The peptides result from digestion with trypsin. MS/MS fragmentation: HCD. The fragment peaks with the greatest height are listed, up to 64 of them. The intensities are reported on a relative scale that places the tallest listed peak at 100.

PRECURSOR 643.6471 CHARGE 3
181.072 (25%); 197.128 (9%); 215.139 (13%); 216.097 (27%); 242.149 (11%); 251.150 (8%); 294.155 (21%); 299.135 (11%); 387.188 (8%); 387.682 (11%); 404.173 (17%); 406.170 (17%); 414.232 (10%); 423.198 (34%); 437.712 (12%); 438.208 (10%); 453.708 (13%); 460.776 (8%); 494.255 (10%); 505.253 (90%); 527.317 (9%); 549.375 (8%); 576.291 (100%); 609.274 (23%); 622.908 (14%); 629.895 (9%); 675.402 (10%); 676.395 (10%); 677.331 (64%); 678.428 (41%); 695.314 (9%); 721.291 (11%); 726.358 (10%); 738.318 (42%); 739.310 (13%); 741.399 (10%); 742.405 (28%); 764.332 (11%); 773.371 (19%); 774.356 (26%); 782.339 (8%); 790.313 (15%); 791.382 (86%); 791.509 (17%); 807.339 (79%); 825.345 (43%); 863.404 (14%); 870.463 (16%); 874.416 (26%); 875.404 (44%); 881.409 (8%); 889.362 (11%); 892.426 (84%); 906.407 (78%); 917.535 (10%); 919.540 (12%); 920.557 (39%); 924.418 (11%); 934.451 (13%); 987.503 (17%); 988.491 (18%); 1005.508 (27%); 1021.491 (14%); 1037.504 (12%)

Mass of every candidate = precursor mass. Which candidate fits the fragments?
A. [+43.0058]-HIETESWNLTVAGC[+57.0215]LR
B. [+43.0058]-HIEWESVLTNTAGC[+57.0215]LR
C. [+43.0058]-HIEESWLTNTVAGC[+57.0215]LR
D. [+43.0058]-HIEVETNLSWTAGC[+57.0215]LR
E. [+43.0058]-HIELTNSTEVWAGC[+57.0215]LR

B - [+43.0058]-HIEWESVLTNTAGC[+57.0215]LR. Matched b and y ions: 6 for A, 14 for B, 7 for C, 7 for D and 6 for E.

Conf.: 0.99
Ion assignments: b1 = 181.072 | internal LT-H2O = 197.128 | internal LT = 215.139 | internal TN = 216.097 | b2 = 294.155 | y7-H2O++ = 387.188 | y7-NH3++ = 387.682 | b6-H2O++ = 404.173 | b3 = 423.198 | y8-H2O++ = 437.712 | y8-NH3++ = 438.208 | b7-H2O++ = 453.708 | y9-H2O++ = 494.255 | y4 = 505.253 | y5 = 576.291 | b4 = 609.274 | y6 = 677.331 | b5 = 738.318 | y7-H2O = 773.371 | y7-NH3 = 774.356 | y7 = 791.382 | b6-H2O = 807.339 | b6 = 825.345 | y8-H2O = 874.416 | y8-NH3 = 875.404 | y8 = 892.426 | b7-H2O = 906.407 | b7 = 924.418 | y9-H2O = 987.503 | y9-NH3 = 988.491 | y9 = 1005.508 | b8 = 1037.504